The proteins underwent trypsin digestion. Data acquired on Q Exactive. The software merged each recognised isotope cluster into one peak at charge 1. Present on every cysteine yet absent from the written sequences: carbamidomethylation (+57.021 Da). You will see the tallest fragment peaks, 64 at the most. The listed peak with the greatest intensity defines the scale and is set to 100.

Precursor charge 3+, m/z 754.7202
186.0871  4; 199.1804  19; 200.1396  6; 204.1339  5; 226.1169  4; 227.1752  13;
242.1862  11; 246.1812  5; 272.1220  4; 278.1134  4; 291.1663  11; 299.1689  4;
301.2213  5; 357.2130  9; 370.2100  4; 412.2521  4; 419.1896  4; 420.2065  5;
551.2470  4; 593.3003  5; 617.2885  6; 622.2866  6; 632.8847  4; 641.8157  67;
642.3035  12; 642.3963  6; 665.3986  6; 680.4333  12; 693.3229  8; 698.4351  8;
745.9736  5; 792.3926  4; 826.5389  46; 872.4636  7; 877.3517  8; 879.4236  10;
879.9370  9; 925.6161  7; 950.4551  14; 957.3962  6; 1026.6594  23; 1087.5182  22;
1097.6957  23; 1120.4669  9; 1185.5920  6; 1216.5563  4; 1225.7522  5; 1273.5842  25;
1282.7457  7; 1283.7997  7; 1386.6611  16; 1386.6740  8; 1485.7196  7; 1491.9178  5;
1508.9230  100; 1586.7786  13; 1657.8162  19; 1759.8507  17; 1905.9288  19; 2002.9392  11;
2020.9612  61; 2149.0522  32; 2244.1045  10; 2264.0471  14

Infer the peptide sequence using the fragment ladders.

With a charge of 3+, the precursor at m/z 754.7202 amounts to 2261.139 Da as a neutral molecule.

y ions, from the C-terminus, starting at water plus a proton (19.018):
y2 204.1339: +185.1161 = a mass that would fit G + K
y3 291.1663: +87.0324 = S
y4 420.2065: +129.0402 = E
y5 551.2470: +131.0405 = M
y6 622.2866: +71.0396 = A
y7 693.3229: +71.0363 = A
y8 792.3926: +99.0697 = V
y9 879.4236: +87.0310 = S
y10 950.4551: +71.0315 = A
y11 1087.5182: +137.0631 = H
y12 1216.5563: +129.0381 = E
y13 1273.5842: +57.0279 = G
y14 1386.6740: +113.0898 = L/I
y16 1586.7786: +200.1046 = a mass that would fit L/I + S, or T + V
y17 1657.8162: +71.0376 = A
y19 1905.9288: +248.1126 = a mass that would fit F + T
y20 2020.9612: +115.0324 = D
y21 2149.0522: +128.0910 = K
Mass difference, last y ion to MH+: 113.09 = L/I

b ladder, starting at 1.007 for a proton, read from the N-terminus:
b2 242.1862: +241.1789 = a mass that would fit K + L/I
b3 357.2130: +115.0268 = D

Combined: LKD[gap 248.1126]A[gap 200.1046]LGEHASVAAMES[gap 185.1161]. These steps give only the mass of each gap. L = Leu or Ile.

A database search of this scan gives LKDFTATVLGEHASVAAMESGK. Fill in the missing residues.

FT weighs 248.116, for the gap of 248.1126.
TV weighs 200.116, for the gap of 200.1046.
GK weighs 185.116, for the gap of 185.1161.
Calculated mass 2261.136 Da; observed 2261.139 Da.

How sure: almost certain, 99%
Assigned peaks: y2 204.1339 | b2 242.1862 | y3 291.1663 | b3 357.2130 | y4 420.2065 | y5 551.2470 | y6 622.2866 | y7 693.3229 | y8 792.3926 | y9 879.4236 | y18++ 879.9370 | y10 950.4551 | y11 1087.5182 | y12 1216.5563 | y13 1273.5842 | y14 1386.6740 | y15 1485.7196 | y16 1586.7786 | y17 1657.8162 | y19 1905.9288 | y20-H2O 2002.9392 | y20 2020.9612 | y21 2149.0522